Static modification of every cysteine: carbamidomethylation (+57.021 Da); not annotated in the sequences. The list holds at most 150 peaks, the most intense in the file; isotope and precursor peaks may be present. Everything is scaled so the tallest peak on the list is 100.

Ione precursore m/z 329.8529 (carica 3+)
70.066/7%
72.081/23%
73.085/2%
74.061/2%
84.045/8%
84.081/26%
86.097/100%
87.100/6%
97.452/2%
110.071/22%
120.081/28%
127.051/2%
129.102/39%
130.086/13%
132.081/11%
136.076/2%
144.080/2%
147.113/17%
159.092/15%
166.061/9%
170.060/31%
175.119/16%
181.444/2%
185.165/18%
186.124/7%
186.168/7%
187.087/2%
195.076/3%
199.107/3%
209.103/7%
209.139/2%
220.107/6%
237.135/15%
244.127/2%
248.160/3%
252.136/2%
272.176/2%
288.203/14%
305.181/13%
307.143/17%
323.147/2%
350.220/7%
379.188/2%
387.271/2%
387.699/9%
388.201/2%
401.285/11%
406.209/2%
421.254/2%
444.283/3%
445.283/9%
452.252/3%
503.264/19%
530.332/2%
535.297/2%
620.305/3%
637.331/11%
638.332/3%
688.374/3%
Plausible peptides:
#1 WIGKPVCK | 0.90
Molecular formula: C46H74N12O10S
Matched intensity: 49%
Bonds covered: 5 of 7
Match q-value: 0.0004
Order taken from the database: W1-I2, G3-K4
Fragment ions: [(147.113, "y1+"), (74.061, "y1++"), (307.143, "y2+"), (406.209, "y3+"), (503.264, "y4+"), (252.136, "y4++"), (688.374, "y6+"), (129.102, "y1-H2O+"), (130.086, "y1-NH3+"), (388.201, "y3-H2O+"), (272.176, "a2+"), (70.066, "immonium P"), (72.081, "immonium V"), (84.081, "immonium K-NH3"), (86.097, "immonium L/I"), (159.092, "immonium W"), (73.085, "immonium V 13C"), (87.100, "immonium L/I 13C")]
Looks chimeric with: LVHANFGTK (3+, m/z 329.52): y2+ 248.160, y3+ 305.181, b3+ 350.220, b4+ 421.254, y4+ 452.252, b5+ 535.297, y6+ 637.331

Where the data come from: The proteins had been digested by trypsin. Data were collected on Q Exactive Plus.